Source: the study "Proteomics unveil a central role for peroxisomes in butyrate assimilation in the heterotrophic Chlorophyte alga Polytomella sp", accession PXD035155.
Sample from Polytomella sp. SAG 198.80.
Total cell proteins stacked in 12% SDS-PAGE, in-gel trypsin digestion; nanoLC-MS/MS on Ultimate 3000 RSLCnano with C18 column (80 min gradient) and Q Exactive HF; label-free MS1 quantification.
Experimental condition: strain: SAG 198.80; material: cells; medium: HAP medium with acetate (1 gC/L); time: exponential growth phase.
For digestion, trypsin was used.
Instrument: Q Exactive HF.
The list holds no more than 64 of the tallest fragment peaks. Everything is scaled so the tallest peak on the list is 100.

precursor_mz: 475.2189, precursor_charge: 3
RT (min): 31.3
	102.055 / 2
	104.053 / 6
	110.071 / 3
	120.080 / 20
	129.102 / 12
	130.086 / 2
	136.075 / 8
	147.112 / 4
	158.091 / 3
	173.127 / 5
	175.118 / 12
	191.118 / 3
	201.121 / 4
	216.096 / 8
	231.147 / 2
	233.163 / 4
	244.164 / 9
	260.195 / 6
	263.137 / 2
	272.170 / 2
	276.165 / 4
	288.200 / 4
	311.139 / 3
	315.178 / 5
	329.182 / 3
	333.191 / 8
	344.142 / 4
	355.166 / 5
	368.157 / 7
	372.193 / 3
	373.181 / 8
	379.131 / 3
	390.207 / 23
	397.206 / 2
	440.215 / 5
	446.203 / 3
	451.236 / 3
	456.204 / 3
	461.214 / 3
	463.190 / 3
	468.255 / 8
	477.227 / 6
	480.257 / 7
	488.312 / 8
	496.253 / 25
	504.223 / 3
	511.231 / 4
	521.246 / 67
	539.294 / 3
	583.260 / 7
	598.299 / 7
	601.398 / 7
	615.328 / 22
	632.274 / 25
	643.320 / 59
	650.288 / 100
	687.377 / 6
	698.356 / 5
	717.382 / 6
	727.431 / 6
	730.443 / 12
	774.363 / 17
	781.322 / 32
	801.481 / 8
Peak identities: 175.118 (y1 +R); 276.165 (y2 +T); 390.207 (y3 +N); 521.246 (y4 +M); 650.288 (y5 +E); 781.322 (y6 +M); 333.191 (b3 +KGF); 496.253 (b4 +Y); 643.320 (b5 +F); 774.363 (b6 +M); 158.091 (y1-NH3); 372.193 (y3-H2O); 373.181 (y3-NH3); 504.223 (y4-NH3); 632.274 (y5-H2O); 315.178 (b3-H2O); 468.255 (a4); 615.328 (a5); 216.096 (int(NT)); 311.139 (int(FY)); 368.157 (int(GFY)); 102.055 (imm E); 104.053 (imm M); 120.080 (imm F); 136.075 (imm Y)
Potential peptides:
1. KGFYFMEMNTR (prob. 99%)
Modified residues: none
Theoretical neutral mass: 1422.6424 Da
Bonds covered: 8 of 10
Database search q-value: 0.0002
Protein: Biotin carboxylase (PPAR00522_LOCUS12095, A0A7S0YER7)
Residues: 321-331
Observed mass: 1422.635 Da